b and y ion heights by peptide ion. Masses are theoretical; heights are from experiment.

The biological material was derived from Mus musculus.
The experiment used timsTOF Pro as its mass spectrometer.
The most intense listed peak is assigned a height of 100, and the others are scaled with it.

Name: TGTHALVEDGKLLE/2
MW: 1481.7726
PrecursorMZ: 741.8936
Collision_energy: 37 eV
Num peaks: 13
397.183 27 b4+
468.220 100 b5+
502.324 48 y4+
559.345 58 y5+
581.304 29 b6+
680.373 50 b7+
803.415 12 y7+
809.415 56 b8+
902.483 79 y8+
924.442 33 b9+
981.464 29 b10+
1015.567 43 y9+
1086.604 44 y10+

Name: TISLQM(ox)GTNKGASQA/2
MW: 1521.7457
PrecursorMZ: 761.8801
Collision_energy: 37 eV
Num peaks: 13
302.171 100 b3+
305.146 71 y3+
433.204 55 y5+
543.314 10 b5+
561.299 43 y6+
675.342 38 y7+
690.349 53 b6+
747.371 93 b7+
776.390 23 y8+
833.411 51 y9+
962.461 52 b9+
980.447 45 y10+
1090.556 25 b10+

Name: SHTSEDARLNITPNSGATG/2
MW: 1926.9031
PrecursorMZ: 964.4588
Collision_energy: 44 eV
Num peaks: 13
326.146 93 b3+
392.178 66 y5+
413.178 71 b4+
506.221 61 y6+
542.221 52 b5+
603.273 100 y7+
657.247 67 b6+
704.321 74 y8+
728.285 20 b7+
817.405 11 y9+
884.386 13 b8+
931.448 51 y10+
997.470 29 b9+

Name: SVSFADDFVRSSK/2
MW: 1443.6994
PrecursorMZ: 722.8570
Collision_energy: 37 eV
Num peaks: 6
421.208 15 b4+
477.278 16 y4+
723.415 100 y6+
838.442 92 y7+
953.469 15 y8+
1024.506 100 y9+

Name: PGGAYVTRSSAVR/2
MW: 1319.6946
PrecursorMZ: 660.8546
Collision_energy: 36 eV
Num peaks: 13
345.224 23 y3+
432.257 52 y4+
446.203 90 b5+
519.289 92 y5+
545.272 80 b6+
646.320 36 b7+
675.390 62 y6+
776.437 56 y7+
802.421 63 b8+
875.506 100 y8+
889.453 39 b9+
1038.569 72 y9+
1047.522 43 b11+

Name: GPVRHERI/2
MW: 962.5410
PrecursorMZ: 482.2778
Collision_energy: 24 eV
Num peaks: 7
410.251 100 b4+
417.246 53 y3+
547.310 87 b5+
554.305 78 y4+
676.353 67 b6+
710.406 53 y5+
809.474 39 y6+

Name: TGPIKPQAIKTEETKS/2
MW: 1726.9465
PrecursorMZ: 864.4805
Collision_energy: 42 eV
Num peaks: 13
335.193 8 y3+
369.213 69 b4+
464.235 98 y4+
497.308 100 b5+
593.278 40 y5+
594.361 17 b6+
694.325 58 y6+
793.457 24 b8+
822.420 37 y7+
906.541 44 b9+
935.504 17 y8+
1006.542 9 y9+
1034.636 8 b10+

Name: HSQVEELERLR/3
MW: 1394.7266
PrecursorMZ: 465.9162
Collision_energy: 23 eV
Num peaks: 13
343.719 30 y5++
355.659 51 b6++
408.240 44 y6++
444.304 11 y3+
452.225 13 b4+
522.296 31 y8++
573.347 25 y4+
581.268 25 b5+
586.325 37 y9++
629.841 100 y10++
710.310 17 b6+
944.516 19 y7+
1043.584 26 y8+